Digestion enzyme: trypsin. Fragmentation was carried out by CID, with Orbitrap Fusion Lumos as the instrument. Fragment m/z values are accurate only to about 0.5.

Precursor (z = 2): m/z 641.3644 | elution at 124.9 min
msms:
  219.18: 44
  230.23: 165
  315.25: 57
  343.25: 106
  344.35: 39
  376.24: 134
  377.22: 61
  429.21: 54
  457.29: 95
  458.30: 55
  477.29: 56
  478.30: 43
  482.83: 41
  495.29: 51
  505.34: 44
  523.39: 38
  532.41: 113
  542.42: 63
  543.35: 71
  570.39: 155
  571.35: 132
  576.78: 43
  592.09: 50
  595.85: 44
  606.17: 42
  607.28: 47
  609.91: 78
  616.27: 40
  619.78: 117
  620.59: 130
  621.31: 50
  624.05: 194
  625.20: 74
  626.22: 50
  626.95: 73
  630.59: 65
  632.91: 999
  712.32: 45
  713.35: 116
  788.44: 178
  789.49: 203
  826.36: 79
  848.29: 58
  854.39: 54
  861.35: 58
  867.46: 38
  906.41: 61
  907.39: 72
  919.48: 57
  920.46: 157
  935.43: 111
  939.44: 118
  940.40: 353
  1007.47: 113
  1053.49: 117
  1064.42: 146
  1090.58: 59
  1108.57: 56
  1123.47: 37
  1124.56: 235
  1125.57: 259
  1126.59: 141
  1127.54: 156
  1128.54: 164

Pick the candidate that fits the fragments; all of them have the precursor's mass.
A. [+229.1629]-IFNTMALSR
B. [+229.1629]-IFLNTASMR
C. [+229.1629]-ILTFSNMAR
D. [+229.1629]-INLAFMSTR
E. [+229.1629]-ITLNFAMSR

Option D. b and y ions with a match: 3 for A, 2 for B, 4 for C, 7 for D and 2 for E.

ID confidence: 0.95
Peaks accounted for: 315.25 is a1, 343.25 is b1, 429.21 is a2, 457.29 is b2, 477.29 is y4-NH3, 542.42 is a3, 570.39 is b3, 712.32 is y6, 788.44 is b5, 919.48 is b6, 939.44 is y8, 1090.58 is b8-NH3